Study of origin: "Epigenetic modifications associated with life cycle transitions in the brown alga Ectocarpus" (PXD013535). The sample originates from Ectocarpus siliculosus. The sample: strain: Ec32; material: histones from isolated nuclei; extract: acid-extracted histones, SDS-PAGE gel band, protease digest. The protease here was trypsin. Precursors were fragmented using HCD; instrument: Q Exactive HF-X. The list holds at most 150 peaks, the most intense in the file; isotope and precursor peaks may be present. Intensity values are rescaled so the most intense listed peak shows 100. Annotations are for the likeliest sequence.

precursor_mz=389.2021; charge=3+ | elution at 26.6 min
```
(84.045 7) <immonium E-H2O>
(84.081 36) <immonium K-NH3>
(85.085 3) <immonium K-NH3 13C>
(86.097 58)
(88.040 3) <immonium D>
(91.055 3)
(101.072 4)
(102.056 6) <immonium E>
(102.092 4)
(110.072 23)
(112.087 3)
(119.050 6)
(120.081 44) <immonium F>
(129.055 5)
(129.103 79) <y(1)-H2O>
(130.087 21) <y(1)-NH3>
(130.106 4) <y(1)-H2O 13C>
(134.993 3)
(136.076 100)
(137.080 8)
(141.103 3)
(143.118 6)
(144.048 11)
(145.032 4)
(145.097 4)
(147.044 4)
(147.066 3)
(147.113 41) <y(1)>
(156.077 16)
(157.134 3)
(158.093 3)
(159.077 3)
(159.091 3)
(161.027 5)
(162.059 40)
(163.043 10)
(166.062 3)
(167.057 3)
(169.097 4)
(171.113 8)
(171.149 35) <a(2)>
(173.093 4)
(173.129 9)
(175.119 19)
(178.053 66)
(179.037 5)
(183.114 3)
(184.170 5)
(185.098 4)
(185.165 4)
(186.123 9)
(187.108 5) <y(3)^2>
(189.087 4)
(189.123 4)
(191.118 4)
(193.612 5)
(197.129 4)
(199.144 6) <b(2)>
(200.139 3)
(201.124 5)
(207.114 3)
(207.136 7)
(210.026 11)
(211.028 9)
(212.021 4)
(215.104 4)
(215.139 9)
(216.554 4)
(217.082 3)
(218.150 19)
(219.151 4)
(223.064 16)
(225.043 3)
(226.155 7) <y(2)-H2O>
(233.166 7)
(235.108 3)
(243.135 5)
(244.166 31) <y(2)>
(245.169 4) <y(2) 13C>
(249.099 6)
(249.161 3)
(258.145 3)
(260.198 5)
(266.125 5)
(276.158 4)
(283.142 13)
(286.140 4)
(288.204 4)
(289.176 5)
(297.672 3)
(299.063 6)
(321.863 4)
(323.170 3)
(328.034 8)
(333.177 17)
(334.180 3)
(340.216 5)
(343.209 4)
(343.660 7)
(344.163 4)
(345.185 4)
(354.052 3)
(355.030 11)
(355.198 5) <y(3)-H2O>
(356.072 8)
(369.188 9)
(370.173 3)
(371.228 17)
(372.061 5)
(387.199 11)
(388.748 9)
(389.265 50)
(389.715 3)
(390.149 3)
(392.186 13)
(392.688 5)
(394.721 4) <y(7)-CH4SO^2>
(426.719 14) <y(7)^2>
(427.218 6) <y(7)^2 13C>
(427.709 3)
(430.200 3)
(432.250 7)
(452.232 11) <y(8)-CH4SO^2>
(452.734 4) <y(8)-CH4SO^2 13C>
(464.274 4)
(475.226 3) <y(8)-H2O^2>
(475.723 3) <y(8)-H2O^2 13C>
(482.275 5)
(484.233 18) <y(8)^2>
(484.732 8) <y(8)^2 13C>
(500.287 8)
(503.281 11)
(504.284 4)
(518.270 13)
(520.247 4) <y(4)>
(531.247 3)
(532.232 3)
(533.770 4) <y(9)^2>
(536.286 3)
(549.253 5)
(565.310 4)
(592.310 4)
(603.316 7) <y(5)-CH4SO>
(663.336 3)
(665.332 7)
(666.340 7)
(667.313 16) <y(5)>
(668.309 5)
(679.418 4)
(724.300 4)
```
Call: VVDGKFM[+15.9949]EPK
P(correct): 99%
Modified residues: oxidation on M7
Formula: C52H84N12O16S
Explained intensity: 30%
Protein match: H(+)-transporting two-sector ATPase (Esi_0165_0035, D8LGA9)
Species: Ectocarpus siliculosus
Stretches of unproven order: G4-K5